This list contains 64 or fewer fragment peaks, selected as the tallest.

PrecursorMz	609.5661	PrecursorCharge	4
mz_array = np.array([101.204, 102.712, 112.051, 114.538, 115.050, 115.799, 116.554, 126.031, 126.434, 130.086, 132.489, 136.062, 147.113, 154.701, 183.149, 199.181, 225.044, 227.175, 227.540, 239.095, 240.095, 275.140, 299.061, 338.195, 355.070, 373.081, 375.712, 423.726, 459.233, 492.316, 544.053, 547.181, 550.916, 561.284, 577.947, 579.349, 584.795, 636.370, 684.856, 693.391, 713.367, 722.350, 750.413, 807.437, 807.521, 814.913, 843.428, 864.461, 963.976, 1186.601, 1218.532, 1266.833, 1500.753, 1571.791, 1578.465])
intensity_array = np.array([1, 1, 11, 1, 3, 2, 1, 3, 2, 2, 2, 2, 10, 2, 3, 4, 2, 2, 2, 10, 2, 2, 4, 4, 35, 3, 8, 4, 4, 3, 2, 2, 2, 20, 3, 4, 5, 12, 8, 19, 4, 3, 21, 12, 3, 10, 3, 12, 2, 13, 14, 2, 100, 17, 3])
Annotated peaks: int. GG at 115.050, y1-NH3 at 130.086, y1 at 147.113, a2 at 199.181, b2 at 227.175, y7-H2O++ at 338.195, y8++ at 375.712, y10-H2O++ at 423.726, y4 at 492.316, y5 at 579.349, b11-H2O++ at 584.795, y6 at 636.370, b13-H2O++ at 684.856, y7 at 693.391, b14-H2O++ at 713.367, y8 at 750.413, y9 at 807.437, b17++ at 814.913, b18++ at 843.428, y10 at 864.461, b11 at 1186.601, b15 at 1500.753, b16 at 1571.791
Leading candidate: ILVGHEGQHNTISGGAGGGGGSFVVK
Estimated confidence: 0.90
Other contenders: none in contention
Modifications: none | Chemical formula: C105H167N33O34 | Precursor mass error: -0.0 ppm | Cleavages seen: 11 of 25 | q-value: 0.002 | Neutral mass: 2434.235 Da

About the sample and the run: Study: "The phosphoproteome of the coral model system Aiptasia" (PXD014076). This one is from Exaiptasia diaphana. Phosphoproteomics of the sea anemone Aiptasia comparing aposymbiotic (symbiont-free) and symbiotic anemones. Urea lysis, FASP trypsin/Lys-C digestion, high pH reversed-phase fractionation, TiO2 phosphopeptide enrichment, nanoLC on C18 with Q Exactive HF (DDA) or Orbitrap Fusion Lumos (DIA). Experimental condition: material: whole anemones; extract: TiO2 phosphopeptide enrichment after high pH fractionation. Digest: trypsin. Processing: isotope clusters collapsed and converted to charge 1; other peaks left as measured.